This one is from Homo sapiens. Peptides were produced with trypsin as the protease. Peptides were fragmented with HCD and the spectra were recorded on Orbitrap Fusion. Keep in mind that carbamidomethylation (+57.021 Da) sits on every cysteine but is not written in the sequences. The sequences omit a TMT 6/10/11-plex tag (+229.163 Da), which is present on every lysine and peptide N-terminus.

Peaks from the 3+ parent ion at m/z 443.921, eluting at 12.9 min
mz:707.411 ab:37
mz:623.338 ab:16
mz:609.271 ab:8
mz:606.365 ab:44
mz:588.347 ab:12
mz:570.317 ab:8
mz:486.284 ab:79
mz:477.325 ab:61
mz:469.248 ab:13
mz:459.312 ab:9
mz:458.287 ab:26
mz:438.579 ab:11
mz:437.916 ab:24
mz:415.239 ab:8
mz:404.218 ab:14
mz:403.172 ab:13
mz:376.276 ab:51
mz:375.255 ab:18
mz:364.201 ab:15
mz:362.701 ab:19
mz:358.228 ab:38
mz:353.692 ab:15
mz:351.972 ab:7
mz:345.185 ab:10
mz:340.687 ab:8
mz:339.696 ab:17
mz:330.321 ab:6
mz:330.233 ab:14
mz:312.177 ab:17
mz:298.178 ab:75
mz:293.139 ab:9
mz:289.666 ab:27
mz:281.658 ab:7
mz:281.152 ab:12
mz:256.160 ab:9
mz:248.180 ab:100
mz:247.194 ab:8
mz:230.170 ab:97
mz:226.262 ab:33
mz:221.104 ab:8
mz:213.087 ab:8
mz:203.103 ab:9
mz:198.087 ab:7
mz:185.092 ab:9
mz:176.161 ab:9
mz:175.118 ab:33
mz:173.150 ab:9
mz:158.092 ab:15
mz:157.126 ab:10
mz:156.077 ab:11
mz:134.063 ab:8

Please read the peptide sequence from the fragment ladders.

The precursor at m/z 443.921 with charge 3+ has a neutral mass of 1328.741 Da.

y ladder (C-terminus first), start = water + proton (19.018):
y1 376.276: +357.258 = K(+229.16)
y2 477.325: +101.049 = T
y3 606.365: +129.040 = E
y4 707.411: +101.046 = T
The last y ion falls 622.34 short of MH+, which corresponds to a gap of unknown composition

b ladder as read from the N-terminus, with a proton (1.007) as the base:
b1 358.228: +357.221 = Q with the terminal +229.16
b2 486.284: +128.056 = Q
b3 623.338: +137.054 = H

With a calculated mass of 1328.745 Da, QQHTETK is the matched peptide.

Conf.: confident
Assigned peaks: 230.170 -> whole tag; 312.177 -> b3++; 330.233 -> a1; 353.692 -> b4-H2O++; 358.228 -> b1; 362.701 -> b4++; 376.276 -> y1; 437.916 -> prec-H2O+++; 458.287 -> a2; 459.312 -> y2-H2O; 477.325 -> y2; 486.284 -> b2; 588.347 -> y3-H2O; 606.365 -> y3; 623.338 -> b3; 707.411 -> y4